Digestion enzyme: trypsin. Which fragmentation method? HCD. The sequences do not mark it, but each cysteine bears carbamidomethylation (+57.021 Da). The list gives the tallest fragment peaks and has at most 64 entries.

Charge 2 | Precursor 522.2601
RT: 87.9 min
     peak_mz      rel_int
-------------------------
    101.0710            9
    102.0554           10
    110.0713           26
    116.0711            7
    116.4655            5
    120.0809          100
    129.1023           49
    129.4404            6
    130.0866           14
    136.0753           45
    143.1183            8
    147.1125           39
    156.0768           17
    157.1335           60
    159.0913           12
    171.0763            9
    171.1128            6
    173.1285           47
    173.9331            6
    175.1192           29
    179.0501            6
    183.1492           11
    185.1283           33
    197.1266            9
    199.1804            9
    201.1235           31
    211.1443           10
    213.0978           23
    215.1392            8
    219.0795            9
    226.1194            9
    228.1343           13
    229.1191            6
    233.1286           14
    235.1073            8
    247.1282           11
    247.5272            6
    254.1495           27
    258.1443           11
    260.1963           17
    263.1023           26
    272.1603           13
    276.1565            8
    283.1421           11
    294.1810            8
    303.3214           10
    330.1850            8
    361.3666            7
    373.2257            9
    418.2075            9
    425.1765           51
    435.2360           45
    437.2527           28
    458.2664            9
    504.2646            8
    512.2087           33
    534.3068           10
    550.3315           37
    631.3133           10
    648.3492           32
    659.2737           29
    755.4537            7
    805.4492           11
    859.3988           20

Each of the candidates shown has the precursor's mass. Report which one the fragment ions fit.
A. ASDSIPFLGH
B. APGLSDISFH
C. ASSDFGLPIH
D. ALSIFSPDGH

D

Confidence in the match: almost certain
Annotation: imm. H (110.0713), imm. F (120.0809), y1 (156.0768), a2 (157.1335), b2 (185.1283), y2 (213.0978), b3-H2O (254.1495), b3 (272.1603), y4 (425.1765), y5 (512.2087), y6 (659.2737), y8 (859.3988)